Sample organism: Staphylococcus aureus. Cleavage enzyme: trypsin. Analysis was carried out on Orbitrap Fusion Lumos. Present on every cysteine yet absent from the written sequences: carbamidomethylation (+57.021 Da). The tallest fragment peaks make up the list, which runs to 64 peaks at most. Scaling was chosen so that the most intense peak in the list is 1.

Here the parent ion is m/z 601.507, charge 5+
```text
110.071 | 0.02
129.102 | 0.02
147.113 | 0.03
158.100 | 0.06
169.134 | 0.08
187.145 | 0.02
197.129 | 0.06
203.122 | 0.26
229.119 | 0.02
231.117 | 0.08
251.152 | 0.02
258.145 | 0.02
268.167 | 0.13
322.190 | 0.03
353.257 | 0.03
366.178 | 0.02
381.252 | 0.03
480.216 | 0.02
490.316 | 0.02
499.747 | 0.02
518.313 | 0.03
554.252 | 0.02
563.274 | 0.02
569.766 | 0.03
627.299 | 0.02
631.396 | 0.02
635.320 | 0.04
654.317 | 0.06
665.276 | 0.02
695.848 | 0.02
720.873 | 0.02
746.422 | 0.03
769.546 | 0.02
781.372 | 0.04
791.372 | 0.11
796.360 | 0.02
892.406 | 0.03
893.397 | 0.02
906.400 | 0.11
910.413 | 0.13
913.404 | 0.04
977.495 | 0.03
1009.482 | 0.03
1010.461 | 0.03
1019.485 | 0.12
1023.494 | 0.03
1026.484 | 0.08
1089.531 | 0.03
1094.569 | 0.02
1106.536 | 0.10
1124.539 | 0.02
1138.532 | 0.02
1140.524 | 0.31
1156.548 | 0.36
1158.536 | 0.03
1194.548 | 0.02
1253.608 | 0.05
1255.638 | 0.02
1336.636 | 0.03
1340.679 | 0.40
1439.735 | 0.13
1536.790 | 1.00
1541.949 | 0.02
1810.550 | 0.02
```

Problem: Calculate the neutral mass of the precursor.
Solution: It is 3002.499 Da, since (m/z − 1.00728) × 5 gives that value.

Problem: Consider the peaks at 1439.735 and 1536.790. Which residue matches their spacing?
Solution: The spacing comes out at 97.055. That corresponds to proline (P), residue mass 97.053.

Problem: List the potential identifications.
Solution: MVEGLMHDLNITIPVAIHLDHGSSFEK
How sure: 0.99

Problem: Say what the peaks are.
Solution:
  147.11 y1
  654.32 y6
  791.37 y7
  906.40 y8
  1019.49 y9
  1156.55 y10
  635.32 y11 2+
  1340.68 y12
  1439.74 y13
  1536.79 y14
  231.12 b2
  913.40 b8
  1026.48 b9
  1140.52 b10
  1253.61 b11
  129.10 y1-H2O
  258.15 y2-H2O
  1138.53 y10-H2O
  569.77 y10-H2O 2+
  1094.57 y20-H2O 2+
  1336.64 b12-H2O
  203.12 a2
  169.13 internal PV-CO
  197.13 internal PV
  229.12 internal VE
  251.15 internal IH
  268.17 internal PVA
  322.19 internal AIH
  366.18 internal HDL
  381.25 internal IPVA
  518.31 internal PVAIH
  631.40 internal PVAIHL
  110.07 H immonium

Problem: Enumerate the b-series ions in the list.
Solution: b2, b8, b9, b10 and b11.

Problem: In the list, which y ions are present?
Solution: y1, y6, y7, y8, y9, y10, y11, y12, y13 and y14.